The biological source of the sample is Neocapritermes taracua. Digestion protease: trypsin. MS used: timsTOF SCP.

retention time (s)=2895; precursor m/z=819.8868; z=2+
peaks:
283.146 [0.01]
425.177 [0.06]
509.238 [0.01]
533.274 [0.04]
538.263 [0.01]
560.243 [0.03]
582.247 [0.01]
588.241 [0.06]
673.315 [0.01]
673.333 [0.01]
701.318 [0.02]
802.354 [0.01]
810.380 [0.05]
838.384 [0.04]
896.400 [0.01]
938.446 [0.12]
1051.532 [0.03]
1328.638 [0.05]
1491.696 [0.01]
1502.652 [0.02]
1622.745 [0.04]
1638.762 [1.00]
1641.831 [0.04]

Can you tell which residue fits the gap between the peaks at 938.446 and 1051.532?
Observed 113.086, residue mass 113.084, matched to leucine or isoleucine (L/I).

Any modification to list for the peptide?
No modification to report.

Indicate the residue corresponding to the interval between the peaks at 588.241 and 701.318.
Peak-to-peak difference 113.077; matches leucine or isoleucine (L/I), residue mass 113.084.

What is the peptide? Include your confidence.
#1 FYNYLHGPNPFNR (prob. 0.99)

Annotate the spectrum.
533.274 y4
938.446 y8
1051.532 y9
1328.638 y11
1491.696 y12
425.177 b3
588.241 b4
701.318 b5
838.384 b6
283.146 a2
560.243 a4
810.380 a6
1638.762 precursor

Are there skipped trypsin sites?
Zero missed sites.

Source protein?
Laccase BP76 (A0A0S3AND7), residues 438 to 450.

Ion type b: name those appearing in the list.
b3, b4, b5 and b6.

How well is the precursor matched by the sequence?
With a calculated m/z of 819.8942, the error comes to -9.1 ppm.